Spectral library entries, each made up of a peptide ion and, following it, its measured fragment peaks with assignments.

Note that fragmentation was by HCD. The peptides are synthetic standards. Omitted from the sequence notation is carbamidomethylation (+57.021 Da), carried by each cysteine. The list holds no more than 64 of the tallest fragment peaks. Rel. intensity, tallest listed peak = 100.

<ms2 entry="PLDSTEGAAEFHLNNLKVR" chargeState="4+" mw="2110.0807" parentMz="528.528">
<productMz>110.071 120.081 129.102 130.049 136.076 147.113 175.119 183.149 191.118 199.180 201.123 211.144 231.097 251.150 274.188 285.134 286.102 313.146 326.170 380.893 402.281 413.200 428.773 447.584 463.222 471.733 478.230 496.239 497.305 497.800 505.768 514.250 519.276 519.769 561.301 570.835 613.288 616.314 618.340 626.356 626.849 635.358 662.354 670.874 700.311 706.398 707.388 724.340 726.397 727.364 734.904 736.398 743.461 744.453 771.362 790.418 799.423 849.949 850.448 856.538 893.464 942.451 950.990 993.591</productMz>
<I>39.0 60.6 45.6 9.3 23.6 17.1 28.1 73.5 12.9 9.4 16.7 27.4 11.2 11.4 12.9 13.0 10.5 11.4 45.4 9.1 20.5 11.1 11.4 23.2 8.7 9.7 11.3 30.5 53.5 24.9 9.4 18.0 8.5 10.9 8.9 53.5 8.8 8.8 10.3 21.7 15.0 36.7 11.2 73.7 17.7 22.2 8.9 13.9 12.7 10.1 100.0 10.1 37.2 13.8 8.7 18.7 31.7 14.1 20.8 43.6 13.9 16.6 9.1 14.1</I>
<assignment>"immonium H" "immonium F" "" "" "" "" "y(1)" "a(2)" "" "" "" "b(2)" "int. TE" "int. HL" "y(2)" "int. FH" "" "" "b(3)" "y(9)+++" "y(3)" "b(4)" "y(7)++" "y(11)+++" "" "" "" "b(5)-H2O" "y(8)++" "" "" "b(5)" "" "" "" "y(9)++" "" "" "" "y(10)-H2O++" "y(10)-NH3++" "y(10)++" "y(11)-NH3++" "y(11)++" "b(7)" "y(12)++" "" "" "y(13)-NH3++" "" "y(13)++" "" "y(6)" "" "b(8)" "y(14)-H2O++" "y(14)++" "y(15)++" "y(15)++ M+1" "y(7)" "y(16)++" "y(17)-NH3++" "y(17)++" "y(8)"</assignment>
</ms2>
Confidence in the match: secure, 99%